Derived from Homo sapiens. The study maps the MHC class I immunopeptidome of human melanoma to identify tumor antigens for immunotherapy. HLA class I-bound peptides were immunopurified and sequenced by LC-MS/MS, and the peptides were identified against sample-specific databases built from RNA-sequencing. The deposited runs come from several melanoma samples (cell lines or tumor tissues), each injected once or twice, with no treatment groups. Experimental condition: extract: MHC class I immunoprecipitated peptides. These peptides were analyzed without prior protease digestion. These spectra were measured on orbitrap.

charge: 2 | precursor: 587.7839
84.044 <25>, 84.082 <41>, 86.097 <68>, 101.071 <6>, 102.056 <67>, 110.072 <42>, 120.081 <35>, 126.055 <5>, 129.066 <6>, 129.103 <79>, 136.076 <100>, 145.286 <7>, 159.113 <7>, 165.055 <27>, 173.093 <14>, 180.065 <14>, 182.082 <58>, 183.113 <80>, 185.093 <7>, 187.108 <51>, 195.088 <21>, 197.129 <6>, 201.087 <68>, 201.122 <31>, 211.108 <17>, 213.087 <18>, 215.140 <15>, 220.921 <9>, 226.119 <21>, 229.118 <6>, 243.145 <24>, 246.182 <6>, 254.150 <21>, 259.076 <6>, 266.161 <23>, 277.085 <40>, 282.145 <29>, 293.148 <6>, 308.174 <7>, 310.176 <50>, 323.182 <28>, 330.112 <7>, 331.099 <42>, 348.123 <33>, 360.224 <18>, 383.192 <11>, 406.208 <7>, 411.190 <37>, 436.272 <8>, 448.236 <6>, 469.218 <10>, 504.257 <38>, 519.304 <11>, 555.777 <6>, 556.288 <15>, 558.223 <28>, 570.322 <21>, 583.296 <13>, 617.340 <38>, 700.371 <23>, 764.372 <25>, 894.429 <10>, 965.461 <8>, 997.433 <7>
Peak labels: 182.082 (y1 +Y); 310.176 (y2 +K); 504.257 (y4 +GH); 617.340 (y5 +L); 764.372 (y6 +M[Oxidation]); 211.108 (b2 +[Gln->pyro-Glu]-QV); 282.145 (b3 +A); 411.190 (b4 +E); 558.223 (b5 +M[Oxidation]); 293.148 (y2-NH3); 84.044 (a1); 183.113 (a2); 254.150 (a3); 383.192 (a4); 173.093 (internal-AE-CO); 195.088 (internal-GH); 201.087 (internal-AE); 259.076 (internal-EM[Oxidation]-H2O); 266.161 (internal-HK); 277.085 (internal-EM[Oxidation]); 308.174 (internal-LGH); 323.182 (internal-GHK); 330.112 (internal-AEM[Oxidation]-H2O); 348.123 (internal-AEM[Oxidation]); 84.082 (Imm-K-NH3); 86.097 (Imm-L/I); 101.071 (Imm-Q); 102.056 (Imm-E); 110.072 (Imm-H); 136.076 (Imm-Y)
Proposed sequence: [Gln->pyro-Glu]-QVAEM[Oxidation]LGHKY
Chance of being right: 0.99
Other contenders: none found
Mods: cyclisation to pyroglutamate on the N-terminus and oxidation on M5
Theoretical neutral mass: 1173.5488 Da
Intensity explained: 64%
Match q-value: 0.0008
From protein: WD repeat-containing protein 62 (WDR62, O43379)
Protein positions: 147-156
Species: Homo sapiens
Observed mass: 1173.553 Da
Order not shown by the fragments: Q1-V2, G7-H8